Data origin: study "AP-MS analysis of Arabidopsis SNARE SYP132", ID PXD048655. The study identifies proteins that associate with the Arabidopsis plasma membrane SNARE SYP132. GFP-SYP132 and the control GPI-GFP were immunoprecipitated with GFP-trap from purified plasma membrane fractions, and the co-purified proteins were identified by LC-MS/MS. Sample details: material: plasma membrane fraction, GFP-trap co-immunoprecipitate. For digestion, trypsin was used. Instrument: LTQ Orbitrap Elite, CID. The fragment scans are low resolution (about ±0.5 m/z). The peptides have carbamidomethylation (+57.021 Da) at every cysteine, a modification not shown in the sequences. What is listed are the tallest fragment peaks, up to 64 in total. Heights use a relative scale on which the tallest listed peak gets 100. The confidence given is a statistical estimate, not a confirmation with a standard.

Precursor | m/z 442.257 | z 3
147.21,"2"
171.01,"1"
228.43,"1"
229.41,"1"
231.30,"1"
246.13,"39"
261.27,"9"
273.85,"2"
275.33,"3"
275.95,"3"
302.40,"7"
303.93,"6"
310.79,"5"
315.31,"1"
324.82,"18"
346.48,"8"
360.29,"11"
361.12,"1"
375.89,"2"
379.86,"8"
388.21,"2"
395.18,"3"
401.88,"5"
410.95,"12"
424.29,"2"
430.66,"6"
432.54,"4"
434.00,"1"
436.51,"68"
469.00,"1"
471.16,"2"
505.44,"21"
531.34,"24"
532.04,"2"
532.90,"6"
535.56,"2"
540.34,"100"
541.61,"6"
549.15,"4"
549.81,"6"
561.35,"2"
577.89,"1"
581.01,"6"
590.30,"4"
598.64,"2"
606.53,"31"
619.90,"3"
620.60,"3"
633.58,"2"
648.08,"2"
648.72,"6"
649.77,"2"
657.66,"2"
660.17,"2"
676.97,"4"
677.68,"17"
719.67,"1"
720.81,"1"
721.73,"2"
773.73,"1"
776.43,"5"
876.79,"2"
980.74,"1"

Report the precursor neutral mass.
1323.749 Da, found by subtracting 1.00728 from the m/z and multiplying the difference by 3.

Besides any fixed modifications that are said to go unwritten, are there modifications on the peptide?
No.

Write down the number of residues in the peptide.
13 residues in total.

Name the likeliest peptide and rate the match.
GKHIIVATGSDVK
Match confidence: 99%

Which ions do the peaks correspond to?
147.21 -> y1; 246.13 -> y2; 275.33 -> b5^2+; 303.93 -> y6^2+; 324.82 -> b6^2+; 360.29 -> b7^2+; 379.86 -> y8-H2O^2+; 410.95 -> b8^2+; 505.44 -> y5; 531.34 -> b11-H2O^2+ or b5-H2O; 540.34 -> b11^2+; 590.30 -> b12^2+; 606.53 -> y6; 648.72 -> b6; 649.77 -> b6 iso1; 677.68 -> y7; 776.43 -> y8

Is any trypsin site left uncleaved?
The peptide has 1, after K2.

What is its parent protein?
Dihydrolipoyl dehydrogenase 1, mitochondrial (LPD1, Q9M5K3), residues 177 to 189 (other genes whose proteins hold it: 3).